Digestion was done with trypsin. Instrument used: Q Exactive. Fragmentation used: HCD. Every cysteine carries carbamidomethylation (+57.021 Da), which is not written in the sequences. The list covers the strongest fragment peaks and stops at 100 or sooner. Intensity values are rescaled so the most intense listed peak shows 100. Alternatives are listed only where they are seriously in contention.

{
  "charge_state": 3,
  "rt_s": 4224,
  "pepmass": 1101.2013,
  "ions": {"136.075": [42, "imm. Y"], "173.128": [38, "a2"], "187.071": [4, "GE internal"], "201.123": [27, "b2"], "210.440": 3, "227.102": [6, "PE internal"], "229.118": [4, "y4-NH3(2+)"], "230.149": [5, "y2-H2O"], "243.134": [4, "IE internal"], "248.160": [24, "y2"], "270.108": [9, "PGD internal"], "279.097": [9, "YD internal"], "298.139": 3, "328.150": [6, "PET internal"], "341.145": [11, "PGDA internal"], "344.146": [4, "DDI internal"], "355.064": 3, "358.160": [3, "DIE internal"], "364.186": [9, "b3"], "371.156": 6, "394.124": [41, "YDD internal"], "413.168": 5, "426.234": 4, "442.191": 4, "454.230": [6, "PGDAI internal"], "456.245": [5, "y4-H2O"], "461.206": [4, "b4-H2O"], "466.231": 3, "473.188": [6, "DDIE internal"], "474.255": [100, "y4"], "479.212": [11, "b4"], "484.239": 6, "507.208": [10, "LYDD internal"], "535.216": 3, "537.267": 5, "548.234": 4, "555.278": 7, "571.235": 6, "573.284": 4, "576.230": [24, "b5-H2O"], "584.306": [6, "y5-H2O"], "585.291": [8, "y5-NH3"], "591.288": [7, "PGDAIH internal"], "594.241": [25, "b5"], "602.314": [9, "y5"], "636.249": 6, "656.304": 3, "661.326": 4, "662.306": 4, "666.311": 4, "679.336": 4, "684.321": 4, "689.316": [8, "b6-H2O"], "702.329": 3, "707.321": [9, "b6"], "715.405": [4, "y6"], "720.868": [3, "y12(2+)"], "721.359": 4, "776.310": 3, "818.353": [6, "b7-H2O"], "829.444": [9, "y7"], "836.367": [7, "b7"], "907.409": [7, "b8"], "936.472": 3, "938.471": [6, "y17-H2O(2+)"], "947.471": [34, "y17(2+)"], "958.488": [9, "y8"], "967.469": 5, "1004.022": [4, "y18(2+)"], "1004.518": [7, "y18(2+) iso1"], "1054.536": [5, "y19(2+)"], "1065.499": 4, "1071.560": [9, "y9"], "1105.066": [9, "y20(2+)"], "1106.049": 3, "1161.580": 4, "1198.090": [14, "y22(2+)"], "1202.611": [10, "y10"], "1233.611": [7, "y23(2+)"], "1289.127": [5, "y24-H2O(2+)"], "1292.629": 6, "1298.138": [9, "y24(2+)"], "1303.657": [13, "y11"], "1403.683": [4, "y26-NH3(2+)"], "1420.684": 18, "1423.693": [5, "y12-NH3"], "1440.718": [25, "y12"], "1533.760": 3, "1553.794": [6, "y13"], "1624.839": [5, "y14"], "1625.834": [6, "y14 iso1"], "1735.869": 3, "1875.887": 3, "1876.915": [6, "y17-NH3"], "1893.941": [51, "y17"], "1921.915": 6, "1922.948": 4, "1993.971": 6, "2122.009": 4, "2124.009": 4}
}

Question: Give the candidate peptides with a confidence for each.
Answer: SLYDDIEAGETTLPGDAIHTMIENLQPETK 99%